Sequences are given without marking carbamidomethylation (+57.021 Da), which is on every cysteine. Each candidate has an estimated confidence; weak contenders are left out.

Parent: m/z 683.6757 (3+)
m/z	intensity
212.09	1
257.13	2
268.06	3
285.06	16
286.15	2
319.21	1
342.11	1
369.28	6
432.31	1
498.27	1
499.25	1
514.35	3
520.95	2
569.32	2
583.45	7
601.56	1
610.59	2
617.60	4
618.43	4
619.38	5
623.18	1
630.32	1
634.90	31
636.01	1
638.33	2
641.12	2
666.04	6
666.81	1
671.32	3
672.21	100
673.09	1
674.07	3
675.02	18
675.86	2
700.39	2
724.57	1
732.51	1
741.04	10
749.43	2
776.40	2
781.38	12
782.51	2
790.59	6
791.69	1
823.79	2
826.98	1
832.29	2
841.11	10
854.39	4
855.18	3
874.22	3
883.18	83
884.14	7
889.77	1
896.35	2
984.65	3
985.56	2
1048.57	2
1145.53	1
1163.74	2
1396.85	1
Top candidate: FHGQVTVDRIDGPEEPPR (near certain)
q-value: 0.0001
Species: Trypanosoma brucei
Residues the ladder does not order: F1-H2, T6-D8, R9-I10, G12-E15, P16-R18
What each peak is: b2 285.06, y3 369.28, b5 569.32, y10 2+ 583.45, b11 2+ or y17 3+ 634.90, y13 2+ 741.04, y7 781.38, y7 M+1 782.51, y14 2+ 790.59, b15 2+ 841.11, y15 2+ 854.39, y16 2+ 883.18, y8 896.35

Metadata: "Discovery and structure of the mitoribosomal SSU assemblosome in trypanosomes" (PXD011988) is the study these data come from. Sample species: Trypanosoma brucei brucei TREU927. Sample conditions: strain: TREU927; material: affinity-purified mitoribosomal small subunit assembly intermediate. The protease used was trypsin. The measurements were made on LTQ Orbitrap Elite. The fragment scans are low resolution (about ±0.5 m/z).